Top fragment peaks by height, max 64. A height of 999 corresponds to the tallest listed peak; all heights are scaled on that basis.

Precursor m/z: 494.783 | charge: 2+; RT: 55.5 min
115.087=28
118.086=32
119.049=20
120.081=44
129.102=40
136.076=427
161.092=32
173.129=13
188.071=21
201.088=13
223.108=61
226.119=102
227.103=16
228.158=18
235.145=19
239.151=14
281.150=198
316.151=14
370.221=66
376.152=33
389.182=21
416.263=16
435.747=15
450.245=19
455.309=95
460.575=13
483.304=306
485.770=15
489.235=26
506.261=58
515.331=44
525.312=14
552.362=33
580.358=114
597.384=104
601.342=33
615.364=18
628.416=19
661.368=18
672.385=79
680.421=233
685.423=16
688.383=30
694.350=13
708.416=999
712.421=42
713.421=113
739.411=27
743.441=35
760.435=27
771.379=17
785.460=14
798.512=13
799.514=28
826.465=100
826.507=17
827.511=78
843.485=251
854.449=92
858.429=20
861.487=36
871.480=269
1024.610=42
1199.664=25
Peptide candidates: {"VRNLPQYV": "99%"}
Chemical formula: C45H73N13O12
Share of listed intensity explained: 69%
Cleavages seen: 5 of 7
From protein: Non-POU domain-containing octamer-binding protein (NONO, Q15233)
Position in protein: 152-159
Taxon: Homo sapiens
Identified fragments:
- y1, 118.086
- y2, 281.150
- y4, 506.261
- b3, 370.221
- b4, 483.304
- b5, 580.358
- b6, 708.416
- b7, 871.480
- y4-NH3, 489.235
- b2-NH3, 239.151
- b7-NH3, 854.449
- a4, 455.309
- a5, 552.362
- a6, 680.421
- a7, 843.485
- internal-PQ, 226.119
- internal-PQY, 389.182
- imm(Y), 136.076

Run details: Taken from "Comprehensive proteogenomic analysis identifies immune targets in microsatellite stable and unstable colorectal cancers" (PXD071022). This sample is of Homo sapiens origin. Recorded for this sample: material: primary tumor tissue (colon); clinical group: colorectal adenocarcinoma; extract: HLA class I peptides (W6/32 immunoprecipitation). No protease digestion was performed before the peptides were measured. Measurements were performed with Orbitrap Ascend as the instrument.